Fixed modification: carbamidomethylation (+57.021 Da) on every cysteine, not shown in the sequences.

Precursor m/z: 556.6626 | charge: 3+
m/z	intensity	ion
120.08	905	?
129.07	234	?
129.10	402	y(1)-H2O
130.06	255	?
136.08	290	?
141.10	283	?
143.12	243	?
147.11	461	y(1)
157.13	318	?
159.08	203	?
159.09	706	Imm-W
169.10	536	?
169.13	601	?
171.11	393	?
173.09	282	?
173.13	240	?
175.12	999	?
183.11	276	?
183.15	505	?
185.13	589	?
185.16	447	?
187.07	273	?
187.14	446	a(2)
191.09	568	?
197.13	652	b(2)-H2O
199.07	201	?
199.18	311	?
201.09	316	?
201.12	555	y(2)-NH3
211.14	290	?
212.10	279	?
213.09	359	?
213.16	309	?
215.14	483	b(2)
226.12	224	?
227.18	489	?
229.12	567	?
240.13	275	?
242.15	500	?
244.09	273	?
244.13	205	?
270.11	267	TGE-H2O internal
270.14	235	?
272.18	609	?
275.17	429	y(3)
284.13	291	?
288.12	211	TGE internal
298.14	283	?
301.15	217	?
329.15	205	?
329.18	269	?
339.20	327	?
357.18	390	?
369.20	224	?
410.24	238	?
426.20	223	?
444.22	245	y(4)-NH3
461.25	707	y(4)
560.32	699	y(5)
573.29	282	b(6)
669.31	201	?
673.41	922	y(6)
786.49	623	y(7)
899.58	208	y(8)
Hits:
  ITGETAPVLLLVWGAK | secure
Molecular formula: C79H130N18O21
Precursor mass error: +0.1 ppm
Share of listed intensity explained: 33%
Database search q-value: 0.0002
Protein: Phosphate transport system permease protein PstA (pstA, A0ABY3Z0I9)
Position in protein: 280-295
Neutral mass: 1666.966 Da

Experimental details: The sample was sourced from Streptomyces rimosus subsp. rimosus. Sample details: material: cells. The enzyme used for digestion was trypsin. Measured on Q Exactive HF. Fragment peaks have been charge-reduced to 1+ wherever their charge could be determined.